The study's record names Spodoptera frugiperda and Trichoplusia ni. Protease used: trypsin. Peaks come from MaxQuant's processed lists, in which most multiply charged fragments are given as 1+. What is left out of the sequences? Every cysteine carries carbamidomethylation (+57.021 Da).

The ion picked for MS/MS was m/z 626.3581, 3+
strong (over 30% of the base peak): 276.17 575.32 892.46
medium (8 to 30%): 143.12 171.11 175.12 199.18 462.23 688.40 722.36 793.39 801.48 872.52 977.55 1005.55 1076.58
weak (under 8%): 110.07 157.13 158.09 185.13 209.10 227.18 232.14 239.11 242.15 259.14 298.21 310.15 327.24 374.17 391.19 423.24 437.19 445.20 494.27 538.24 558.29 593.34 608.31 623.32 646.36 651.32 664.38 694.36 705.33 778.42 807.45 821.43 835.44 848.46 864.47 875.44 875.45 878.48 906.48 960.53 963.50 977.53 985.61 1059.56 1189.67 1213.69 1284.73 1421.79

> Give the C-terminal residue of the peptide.
R, that is, arginine.

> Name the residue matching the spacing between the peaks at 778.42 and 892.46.
Gap: 114.04 | Match: asparagine (N) | Residue mass: 114.04

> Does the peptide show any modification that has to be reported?
No modifications to list.

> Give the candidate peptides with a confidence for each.
VAAITHANNIALIIADTR
Probability correct: 99%

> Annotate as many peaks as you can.
* 110.07 = imm. H
* 143.12 = a2
* 157.13 = AI-28 internal
* 158.09 = y1-17
* 171.11 = b2
* 175.12 = y1
* 185.13 = AI internal
* 199.18 = LI-28 internal
* 209.10 = HA internal
* 227.18 = LI internal
* 239.11 = TH internal
* 242.15 = b3
* 259.14 = y2-17
* 276.17 = y2
* 298.21 = IAL internal
* 310.15 = THA internal
* 374.17 = y3-17
* 391.19 = y3
* 423.24 = AITH internal
* 437.19 = HANN internal
* 445.20 = y4-17
* 462.23 = y4
* 494.27 = b10-18^2
* 558.29 = y5-17
* 575.32 = y5
* 593.34 = b6
* 664.38 = b7
* 688.40 = y6
* 778.42 = b8
* 801.48 = y7
* 864.47 = a9
* 872.52 = y8
* 875.44 = b9-17
* 892.46 = b9
* 977.55 = a10
* 985.61 = y9
* 1005.55 = b10
* 1059.56 = b11-17
* 1076.58 = b11
* 1189.67 = b12
* 1213.69 = y11
* 1284.73 = y12
* 1421.79 = y13

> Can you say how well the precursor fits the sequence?
Calculated m/z 626.3583 implies an error of -0.3 ppm.

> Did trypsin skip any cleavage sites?
Zero missed sites.